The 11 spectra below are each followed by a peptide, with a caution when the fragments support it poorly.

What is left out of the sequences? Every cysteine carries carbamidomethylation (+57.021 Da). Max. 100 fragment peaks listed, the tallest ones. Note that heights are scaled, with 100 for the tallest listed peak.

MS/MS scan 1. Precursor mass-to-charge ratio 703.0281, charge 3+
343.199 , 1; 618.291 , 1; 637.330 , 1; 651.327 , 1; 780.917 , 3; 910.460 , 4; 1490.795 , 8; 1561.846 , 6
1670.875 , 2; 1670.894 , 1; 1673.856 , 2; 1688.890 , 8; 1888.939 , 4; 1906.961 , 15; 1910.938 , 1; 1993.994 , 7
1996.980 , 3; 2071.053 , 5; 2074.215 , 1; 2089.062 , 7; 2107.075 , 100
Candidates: {"LSSMQAGTK[hydroxyisobutyryl]EDLYLHSLK": "unlikely"}
Observed mass: 2106.062 Da
Interpreted peaks:
2107.08 prec
1906.96 y16
1688.89 y14
1993.99 y17
910.46 y15++
1888.94 y16-H2O
780.92 y13++
1670.88 y14-H2O
618.29 b6

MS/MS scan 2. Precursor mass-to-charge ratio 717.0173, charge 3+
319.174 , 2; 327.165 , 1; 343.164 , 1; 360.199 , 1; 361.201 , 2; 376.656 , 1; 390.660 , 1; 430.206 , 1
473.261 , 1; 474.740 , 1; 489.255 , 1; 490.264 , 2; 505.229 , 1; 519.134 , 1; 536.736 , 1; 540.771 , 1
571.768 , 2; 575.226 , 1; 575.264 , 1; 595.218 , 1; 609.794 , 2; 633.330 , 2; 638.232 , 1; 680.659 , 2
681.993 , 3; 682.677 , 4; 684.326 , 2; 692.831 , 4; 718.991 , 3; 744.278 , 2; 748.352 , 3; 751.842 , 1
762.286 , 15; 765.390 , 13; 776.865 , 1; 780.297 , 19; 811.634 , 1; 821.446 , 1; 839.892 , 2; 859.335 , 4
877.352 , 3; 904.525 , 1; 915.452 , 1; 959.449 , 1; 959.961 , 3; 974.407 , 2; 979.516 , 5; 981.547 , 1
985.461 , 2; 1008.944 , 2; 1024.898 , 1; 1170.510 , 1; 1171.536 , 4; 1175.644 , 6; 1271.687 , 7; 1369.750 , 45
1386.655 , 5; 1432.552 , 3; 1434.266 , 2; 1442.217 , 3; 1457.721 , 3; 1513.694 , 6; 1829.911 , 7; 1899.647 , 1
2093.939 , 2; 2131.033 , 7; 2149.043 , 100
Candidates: {"SHGYM[Oxidation]STPPPVK[hydroxyisobutyryl]EYLQGR": "possible"}
Observed mass: 2148.030 Da
Interpreted peaks:
2149.04 prec
1369.75 y11
780.30 b7
762.29 b7-H2O
765.39 y6
1175.64 y9
1513.69 b13
979.52 y7
692.83 b12++
859.34 b8-H2O
877.35 b8
748.35 y6-NH3
490.26 y7++
684.33 b12-NH3++
974.41 b9
1170.51 b11
390.66 b7++
959.45 b16++
360.20 y3

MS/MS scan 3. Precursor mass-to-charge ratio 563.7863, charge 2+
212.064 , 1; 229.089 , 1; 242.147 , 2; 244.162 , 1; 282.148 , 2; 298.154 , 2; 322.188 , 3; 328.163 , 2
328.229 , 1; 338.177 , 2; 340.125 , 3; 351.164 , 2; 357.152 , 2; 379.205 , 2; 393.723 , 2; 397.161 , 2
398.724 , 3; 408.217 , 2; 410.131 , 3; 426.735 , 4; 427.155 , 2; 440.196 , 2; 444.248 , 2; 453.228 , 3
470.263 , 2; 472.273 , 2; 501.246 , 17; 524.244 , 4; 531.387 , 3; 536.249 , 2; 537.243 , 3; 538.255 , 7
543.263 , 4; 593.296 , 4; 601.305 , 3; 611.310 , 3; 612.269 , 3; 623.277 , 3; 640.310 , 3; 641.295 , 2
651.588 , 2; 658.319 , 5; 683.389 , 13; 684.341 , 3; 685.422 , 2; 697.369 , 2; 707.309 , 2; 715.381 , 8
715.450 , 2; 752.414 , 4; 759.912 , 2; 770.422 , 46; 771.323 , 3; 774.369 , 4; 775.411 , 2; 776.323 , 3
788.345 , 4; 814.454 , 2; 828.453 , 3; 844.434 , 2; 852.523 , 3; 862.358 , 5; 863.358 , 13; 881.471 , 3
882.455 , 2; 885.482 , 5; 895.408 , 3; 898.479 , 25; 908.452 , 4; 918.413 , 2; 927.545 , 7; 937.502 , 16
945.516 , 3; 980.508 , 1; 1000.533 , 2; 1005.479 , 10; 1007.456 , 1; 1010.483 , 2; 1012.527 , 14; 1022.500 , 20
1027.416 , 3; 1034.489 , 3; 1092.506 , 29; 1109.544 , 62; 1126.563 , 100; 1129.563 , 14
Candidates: {"NNQSK[hydroxyisobutyryl]FFR": "probable"}
Molecular formula: C50H75N15O15; Theoretical neutral mass: 1125.5567 Da; Cleavages seen: 6 of 7; Observed mass: 1125.558 Da; Order not shown by the fragments: F7-R8
Interpreted peaks:
1126.56 prec
770.42 y5
898.48 y6
1012.53 y7
683.39 y4
658.32 b5
752.41 y5-H2O
640.31 b5-H2O
322.19 y2
340.13 b3-NH3
357.15 b3
641.30 b5-NH3
427.16 b4-NH3
212.06 b2-NH3

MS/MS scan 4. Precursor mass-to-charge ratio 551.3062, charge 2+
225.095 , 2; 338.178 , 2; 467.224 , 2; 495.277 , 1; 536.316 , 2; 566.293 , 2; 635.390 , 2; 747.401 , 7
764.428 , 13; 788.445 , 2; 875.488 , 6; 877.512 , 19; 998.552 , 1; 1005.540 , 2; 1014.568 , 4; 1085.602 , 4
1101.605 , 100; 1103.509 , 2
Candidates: {"SHIEVFK[hydroxyisobutyryl]R": "probable"}
Molecular formula: C50H80N14O14; Theoretical neutral mass: 1100.5978 Da; Cleavages seen: 5 of 7; From protein: Alpha-N-acetylgalactosaminidase (Naga, Q9QWR8); Observed mass: 1100.598 Da; Order not shown by the fragments: F6-R8
Interpreted peaks:
1101.61 prec
877.51 y6
764.43 y5
747.40 y5-NH3
1014.57 y7
536.32 y3
467.22 b4
635.39 y4
338.18 b3
566.29 b5
225.10 b2

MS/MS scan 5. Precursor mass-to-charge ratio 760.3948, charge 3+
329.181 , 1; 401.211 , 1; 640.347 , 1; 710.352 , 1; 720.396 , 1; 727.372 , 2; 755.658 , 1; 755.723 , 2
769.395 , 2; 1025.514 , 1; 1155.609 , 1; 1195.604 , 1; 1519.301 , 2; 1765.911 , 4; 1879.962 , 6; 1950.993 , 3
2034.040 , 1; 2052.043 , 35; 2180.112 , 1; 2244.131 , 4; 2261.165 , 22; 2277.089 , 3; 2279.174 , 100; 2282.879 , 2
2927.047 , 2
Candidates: {"VQTANEVK[hydroxyisobutyryl]QAVEQQIQSHR": "probable"}
Molecular formula: C95H159N31O34; Theoretical neutral mass: 2278.1666 Da; Cleavages seen: 10 of 18; From protein: Kinesin-1 heavy chain (Kif5b, Q61768); Observed mass: 2278.163 Da; Order not shown by the fragments: E6-V7, K8-Q9, E12-Q14, I15-R19
Interpreted peaks:
2279.17 prec
2052.04 y17
1879.96 y15
1765.91 y14
1950.99 y16
727.37 y18+++
769.40 y12++
1195.60 y10
2180.11 y18
1155.61 b10
329.18 b3
2034.04 y17-H2O
640.35 y5
1025.51 y8

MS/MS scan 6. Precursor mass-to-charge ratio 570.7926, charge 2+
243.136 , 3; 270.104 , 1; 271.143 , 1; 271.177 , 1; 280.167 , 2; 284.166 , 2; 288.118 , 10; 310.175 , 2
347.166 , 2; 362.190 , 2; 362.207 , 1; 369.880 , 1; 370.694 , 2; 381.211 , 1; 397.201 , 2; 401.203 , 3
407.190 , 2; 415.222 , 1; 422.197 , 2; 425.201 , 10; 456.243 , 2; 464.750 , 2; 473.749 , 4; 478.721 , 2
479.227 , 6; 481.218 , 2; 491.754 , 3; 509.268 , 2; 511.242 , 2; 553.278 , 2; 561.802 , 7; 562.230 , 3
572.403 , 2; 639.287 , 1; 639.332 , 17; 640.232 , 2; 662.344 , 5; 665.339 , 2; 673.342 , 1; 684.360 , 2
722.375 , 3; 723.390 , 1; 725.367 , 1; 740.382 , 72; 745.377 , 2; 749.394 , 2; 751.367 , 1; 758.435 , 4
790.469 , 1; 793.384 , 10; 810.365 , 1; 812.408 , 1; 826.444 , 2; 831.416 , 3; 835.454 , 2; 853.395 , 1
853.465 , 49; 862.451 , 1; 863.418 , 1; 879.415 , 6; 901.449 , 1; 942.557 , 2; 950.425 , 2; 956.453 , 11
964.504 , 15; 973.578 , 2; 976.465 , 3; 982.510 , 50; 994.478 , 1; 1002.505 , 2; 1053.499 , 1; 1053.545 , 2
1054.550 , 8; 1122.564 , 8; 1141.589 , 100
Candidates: {"SAELTK[hydroxyisobutyryl]DYK": "probable"}
Molecular formula: C50H81N11O19; Theoretical neutral mass: 1139.5710 Da; Cleavages seen: 8 of 8; From protein: Unconventional myosin-Vb (Myo5b, P21271); Observed mass: 1139.571 Da; Order not shown by the fragments: none
Interpreted peaks:
740.38 y5
982.51 y7
853.47 y6
639.33 y4
964.50 y7-H2O
288.12 b3
425.20 y3
722.38 y5-H2O
831.42 b7
401.20 b4
243.14 internal EL
491.75 y7++
976.47 b8-H2O
835.45 y6-H2O
1053.55 y8
407.19 y3-H2O
310.18 y2
370.69 y5++
270.10 b3-H2O
994.48 b8

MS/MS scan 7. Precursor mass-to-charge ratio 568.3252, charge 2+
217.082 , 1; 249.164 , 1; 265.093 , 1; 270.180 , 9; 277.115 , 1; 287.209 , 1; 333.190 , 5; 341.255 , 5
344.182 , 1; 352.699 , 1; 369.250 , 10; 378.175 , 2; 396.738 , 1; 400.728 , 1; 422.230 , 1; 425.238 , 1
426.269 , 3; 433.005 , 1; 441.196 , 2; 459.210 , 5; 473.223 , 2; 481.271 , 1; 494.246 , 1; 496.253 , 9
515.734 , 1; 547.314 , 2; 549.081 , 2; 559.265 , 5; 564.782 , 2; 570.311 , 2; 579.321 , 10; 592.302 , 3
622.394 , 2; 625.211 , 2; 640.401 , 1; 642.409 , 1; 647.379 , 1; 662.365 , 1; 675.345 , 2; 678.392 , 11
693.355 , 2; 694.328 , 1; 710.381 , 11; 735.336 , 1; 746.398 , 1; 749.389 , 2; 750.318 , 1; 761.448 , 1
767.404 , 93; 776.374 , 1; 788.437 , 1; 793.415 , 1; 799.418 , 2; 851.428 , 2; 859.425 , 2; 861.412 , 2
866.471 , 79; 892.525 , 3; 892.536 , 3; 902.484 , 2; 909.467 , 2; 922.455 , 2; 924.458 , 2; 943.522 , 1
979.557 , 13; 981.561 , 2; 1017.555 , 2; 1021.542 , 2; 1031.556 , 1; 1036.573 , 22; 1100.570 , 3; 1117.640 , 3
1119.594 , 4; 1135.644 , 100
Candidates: {"VGIVGK[hydroxyisobutyryl]YGTR": "probable"}
Molecular formula: C51H86N14O15; Theoretical neutral mass: 1134.6397 Da; Cleavages seen: 8 of 9; From protein: Large ribosomal subunit protein eL43 (Rpl37a, P61514); Observed mass: 1134.636 Da; Order not shown by the fragments: G8-T9
Interpreted peaks:
1135.64 prec
767.40 y6
866.47 y7
1036.57 y9
979.56 y8
710.38 y5
369.25 b4
270.18 b3
496.25 y4
341.26 a4
333.19 y3
426.27 b5
622.39 b6-H2O
693.36 y5-NH3
749.39 y6-H2O
422.23 b8-NH3++
943.52 b9-H2O
481.27 b9++
640.40 b6

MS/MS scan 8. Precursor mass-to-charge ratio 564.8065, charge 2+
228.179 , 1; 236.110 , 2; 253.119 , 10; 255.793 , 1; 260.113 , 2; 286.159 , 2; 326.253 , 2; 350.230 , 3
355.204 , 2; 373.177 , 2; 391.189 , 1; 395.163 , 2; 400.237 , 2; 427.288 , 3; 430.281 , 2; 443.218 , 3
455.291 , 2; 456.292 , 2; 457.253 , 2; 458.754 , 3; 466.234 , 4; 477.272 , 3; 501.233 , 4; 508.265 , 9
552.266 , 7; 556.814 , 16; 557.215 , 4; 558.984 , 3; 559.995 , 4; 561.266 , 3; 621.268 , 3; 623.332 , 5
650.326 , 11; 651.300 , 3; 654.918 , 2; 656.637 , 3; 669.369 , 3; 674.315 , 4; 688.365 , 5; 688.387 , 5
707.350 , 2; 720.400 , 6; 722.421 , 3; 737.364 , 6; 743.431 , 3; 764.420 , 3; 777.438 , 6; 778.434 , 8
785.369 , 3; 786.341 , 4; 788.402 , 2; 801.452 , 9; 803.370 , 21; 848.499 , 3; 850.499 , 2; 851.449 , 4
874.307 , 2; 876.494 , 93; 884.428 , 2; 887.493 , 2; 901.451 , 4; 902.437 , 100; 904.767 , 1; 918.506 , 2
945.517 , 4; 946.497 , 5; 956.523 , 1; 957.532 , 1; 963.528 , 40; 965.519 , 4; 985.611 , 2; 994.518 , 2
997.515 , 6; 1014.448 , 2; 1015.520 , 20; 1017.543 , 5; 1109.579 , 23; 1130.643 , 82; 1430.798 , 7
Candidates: {"LLVEHQGVSF": "confident"}
Molecular formula: C52H81N13O15; Theoretical neutral mass: 1127.5975 Da; Cleavages seen: 7 of 9; From protein: Medium-chain specific acyl-CoA dehydrogenase, mitochondrial (Acadm, P45952); Observed mass: 1127.598 Da; Order not shown by the fragments: H5-Q6, G7-V8
Interpreted peaks:
902.44 y8
876.49 b8
963.53 b9
803.37 y7
1015.52 y9
253.12 y2
508.27 y9++
997.52 y9-H2O
720.40 b6
946.50 b9-NH3
786.34 y7-NH3
945.52 b9-H2O
848.50 a8
884.43 y8-H2O
455.29 b4

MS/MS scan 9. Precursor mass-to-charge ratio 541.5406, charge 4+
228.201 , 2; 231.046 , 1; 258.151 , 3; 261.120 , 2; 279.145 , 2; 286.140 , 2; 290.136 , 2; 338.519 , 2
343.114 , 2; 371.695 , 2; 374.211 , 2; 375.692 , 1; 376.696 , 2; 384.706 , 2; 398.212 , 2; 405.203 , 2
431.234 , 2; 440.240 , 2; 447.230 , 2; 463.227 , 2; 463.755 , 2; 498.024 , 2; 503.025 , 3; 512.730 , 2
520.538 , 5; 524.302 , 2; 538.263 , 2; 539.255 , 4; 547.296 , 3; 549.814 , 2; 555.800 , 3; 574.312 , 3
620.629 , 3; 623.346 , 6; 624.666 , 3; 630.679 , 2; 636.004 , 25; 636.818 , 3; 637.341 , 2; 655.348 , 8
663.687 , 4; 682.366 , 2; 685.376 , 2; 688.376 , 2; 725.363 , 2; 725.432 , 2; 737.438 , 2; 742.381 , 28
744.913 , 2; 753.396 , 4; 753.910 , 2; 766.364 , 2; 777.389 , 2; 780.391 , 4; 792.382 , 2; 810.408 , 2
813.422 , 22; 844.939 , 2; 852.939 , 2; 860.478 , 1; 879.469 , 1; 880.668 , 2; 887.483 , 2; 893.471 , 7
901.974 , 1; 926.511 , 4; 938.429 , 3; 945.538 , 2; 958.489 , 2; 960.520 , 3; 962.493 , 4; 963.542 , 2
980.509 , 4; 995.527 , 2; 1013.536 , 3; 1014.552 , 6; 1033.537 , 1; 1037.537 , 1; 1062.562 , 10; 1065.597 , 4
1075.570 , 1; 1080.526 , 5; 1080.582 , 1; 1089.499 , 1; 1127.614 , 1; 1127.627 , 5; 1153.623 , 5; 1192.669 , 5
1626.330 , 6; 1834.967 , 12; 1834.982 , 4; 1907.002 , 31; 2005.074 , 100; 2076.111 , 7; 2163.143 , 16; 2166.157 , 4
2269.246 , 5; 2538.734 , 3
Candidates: {"SAVADK[hydroxyisobutyryl]HELLSLASSNHLGK": "probable"}
Molecular formula: C93H155N27O32; Theoretical neutral mass: 2162.1331 Da; Cleavages seen: 12 of 19; From protein: Eukaryotic translation initiation factor 3 subunit H (Eif3h, Q91WK2); Observed mass: 2162.133 Da; Order not shown by the fragments: K6-L9, S15-L18, G19-K20
Interpreted peaks:
2005.07 y18
742.38 y7
636.00 y17+++
813.42 y8
2163.14 prec
1834.97 y16
655.35 y6
2076.11 y19
926.51 y9
980.51 b18++
1013.54 y10
777.39 b7-H2O
637.34 y6-H2O
463.76 y9++
538.26 internal ADK[hydroxyisobutyryl]H
398.21 y8-H2O++
286.14 internal VAD
338.52 y10+++
725.36 y7-NH3
995.53 y10-H2O
371.70 y7++
860.48 y15++
1037.54 b9

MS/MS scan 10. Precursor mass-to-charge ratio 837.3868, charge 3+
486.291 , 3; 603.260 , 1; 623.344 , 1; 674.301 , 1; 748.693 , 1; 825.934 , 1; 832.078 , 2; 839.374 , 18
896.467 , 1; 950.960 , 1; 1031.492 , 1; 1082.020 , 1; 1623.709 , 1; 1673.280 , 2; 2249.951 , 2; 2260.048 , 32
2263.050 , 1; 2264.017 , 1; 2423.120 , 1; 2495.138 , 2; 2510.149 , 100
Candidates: {"SYPTYCHQK[hydroxyisobutyryl]SFECLHPEIK": "unlikely"}
Observed mass: 2509.139 Da
Interpreted peaks:
2510.15 prec
2260.05 y17
486.29 y4
1082.02 y16++
2423.12 y18
623.34 y5
896.47 y7
1031.49 y15++

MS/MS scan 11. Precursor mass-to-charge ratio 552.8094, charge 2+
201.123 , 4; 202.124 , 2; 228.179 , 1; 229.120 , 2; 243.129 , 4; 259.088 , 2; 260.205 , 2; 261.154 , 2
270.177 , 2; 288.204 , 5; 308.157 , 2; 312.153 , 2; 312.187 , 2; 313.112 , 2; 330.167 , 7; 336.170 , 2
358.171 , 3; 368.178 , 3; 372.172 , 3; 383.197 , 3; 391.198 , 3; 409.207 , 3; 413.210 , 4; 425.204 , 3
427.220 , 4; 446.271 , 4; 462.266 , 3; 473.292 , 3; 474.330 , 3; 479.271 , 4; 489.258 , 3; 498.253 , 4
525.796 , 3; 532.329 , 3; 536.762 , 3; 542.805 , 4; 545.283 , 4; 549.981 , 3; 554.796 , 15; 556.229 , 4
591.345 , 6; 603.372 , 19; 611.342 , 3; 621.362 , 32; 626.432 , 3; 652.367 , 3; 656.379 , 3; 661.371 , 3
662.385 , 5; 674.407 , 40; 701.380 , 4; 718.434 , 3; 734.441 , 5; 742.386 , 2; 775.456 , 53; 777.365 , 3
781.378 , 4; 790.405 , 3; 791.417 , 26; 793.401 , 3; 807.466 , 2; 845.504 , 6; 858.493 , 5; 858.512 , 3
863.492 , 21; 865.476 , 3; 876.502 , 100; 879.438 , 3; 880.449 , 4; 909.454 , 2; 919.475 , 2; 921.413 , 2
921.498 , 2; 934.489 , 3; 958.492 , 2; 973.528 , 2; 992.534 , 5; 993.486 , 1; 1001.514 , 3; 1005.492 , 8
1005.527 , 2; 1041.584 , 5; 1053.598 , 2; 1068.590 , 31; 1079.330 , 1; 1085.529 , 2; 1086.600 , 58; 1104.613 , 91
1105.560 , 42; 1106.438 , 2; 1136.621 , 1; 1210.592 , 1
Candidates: {"DLTTAEK[hydroxyisobutyryl]LK": "possible", "DLTTAEKLK[hydroxyisobutyryl]": "unlikely"}
The site of the modification is ambiguous.
From protein: Solute carrier family 12 member 1 (Slc12a1, P55014); Observed mass: 1103.604 Da
Interpreted peaks (first sequence):
876.50 y7
1104.61 prec
775.46 y6
674.41 y5
603.37 y4
330.17 b3
858.49 y7-H2O
201.12 a2
474.33 y3
229.12 b2
312.15 b3-H2O

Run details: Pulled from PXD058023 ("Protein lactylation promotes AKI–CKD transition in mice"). Sample species: Mus musculus. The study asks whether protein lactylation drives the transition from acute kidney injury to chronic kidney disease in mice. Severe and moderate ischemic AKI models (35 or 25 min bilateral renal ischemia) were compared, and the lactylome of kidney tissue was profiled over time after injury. Proteins were digested with trypsin. The measurements were made on timsTOF Pro. These are deconvoluted peaks, so an ion of higher charge, the precursor included, can appear at its 1+ m/z.